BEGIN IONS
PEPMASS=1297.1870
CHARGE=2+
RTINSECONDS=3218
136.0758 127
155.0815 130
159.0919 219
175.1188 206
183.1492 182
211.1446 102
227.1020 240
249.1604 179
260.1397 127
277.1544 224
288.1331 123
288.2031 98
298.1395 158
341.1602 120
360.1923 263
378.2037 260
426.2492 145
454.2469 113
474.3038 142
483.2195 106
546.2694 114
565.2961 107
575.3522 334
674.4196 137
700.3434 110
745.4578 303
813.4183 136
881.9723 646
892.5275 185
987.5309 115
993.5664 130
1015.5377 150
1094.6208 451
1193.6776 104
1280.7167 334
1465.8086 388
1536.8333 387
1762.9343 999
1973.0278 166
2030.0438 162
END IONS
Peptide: YLTWGPLPEAGQSVTTFAVTSVLR [99%]
Modifications: none
Chemical formula: C120H185N29O35
Calculated mass: 2592.3588 Da
Precursor neutral mass: 2592.359 Da
Order taken from the database: Y1-L2, W4-L7, P8-E9, G11-Q12, S21-V22
Labelled peaks: 136.0758 Imm-Y; 155.0815 internal GP; 159.0919 Imm-W; 175.1188 y1; 183.1492 internal PL-CO; 211.1446 internal PL; 227.1020 internal PE; 249.1604 a2; 260.1397 internal TW-CO; 277.1544 b2; 288.1331 internal TW; 288.2031 y2; 298.1395 internal PEA; 341.1602 internal WGP; 360.1923 b3-H2O; 378.2037 b3; 454.2469 internal WGPL; 474.3038 y4; 483.2195 internal PEAGQ; 546.2694 b4-H2O; 565.2961 internal PLPEAG; 575.3522 y5; 674.4196 y6; 700.3434 b6-H2O; 745.4578 y7; 881.9723 y17++; 892.5275 y8; 993.5664 y9; 1094.6208 y10; 1193.6776 y11; 1280.7167 y12; 1465.8086 y14; 1536.8333 y15; 1762.9343 y17

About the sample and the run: Proteins were subjected to digestion with trypsin. Mass spectrometer used: Q Exactive HF.